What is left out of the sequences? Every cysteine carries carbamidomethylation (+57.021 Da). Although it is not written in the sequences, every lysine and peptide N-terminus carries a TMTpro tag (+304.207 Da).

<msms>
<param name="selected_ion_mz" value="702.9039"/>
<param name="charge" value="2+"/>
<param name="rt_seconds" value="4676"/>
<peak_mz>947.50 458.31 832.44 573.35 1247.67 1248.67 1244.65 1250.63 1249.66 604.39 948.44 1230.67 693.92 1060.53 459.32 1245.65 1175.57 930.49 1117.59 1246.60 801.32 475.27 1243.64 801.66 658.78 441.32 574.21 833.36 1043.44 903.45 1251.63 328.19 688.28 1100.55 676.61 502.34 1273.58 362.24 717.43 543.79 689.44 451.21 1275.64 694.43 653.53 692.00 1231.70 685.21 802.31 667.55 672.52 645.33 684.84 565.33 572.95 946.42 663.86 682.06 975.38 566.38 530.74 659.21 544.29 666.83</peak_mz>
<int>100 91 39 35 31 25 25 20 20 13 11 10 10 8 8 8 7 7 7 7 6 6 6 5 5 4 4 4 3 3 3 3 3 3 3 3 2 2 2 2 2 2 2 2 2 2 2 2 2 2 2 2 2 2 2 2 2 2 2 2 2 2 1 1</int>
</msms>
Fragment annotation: y4 (458.31), y5 (573.35), y6 (688.28), y7 (801.32), y8 (930.49), b1 (362.24), b2 (475.27), b3 (604.39), b4 (717.43), b5 (832.44), b6 (947.50), b7 (1060.53), b8 (1117.59), b9 (1230.67), y3-NH3 (328.19), y4-NH3 (441.32), b8-NH3 (1100.55), parent-H2O++ (693.92), y4 13C (459.32), y5 13C (574.21), b5 13C (833.36), b6 13C (948.44), b9 13C (1231.70)
ID: GIEIDDIGLR (confident)
Error: -0.9 ppm; Bond coverage: 9 of 9; Precursor neutral mass: 1403.793 Da; Order not fixed by the main ion series: none

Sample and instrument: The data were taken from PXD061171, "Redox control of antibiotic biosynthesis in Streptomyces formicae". The sample was prepared from Streptomyces formicae. Recorded for this sample: material: whole-cell biomass; medium: SFM agar; time: 5 days growth. The sample was digested using trypsin. Acquisition details: instrument Orbitrap Eclipse, fragmentation CID. Fragment masses are of low resolution, good to about 0.5 m/z.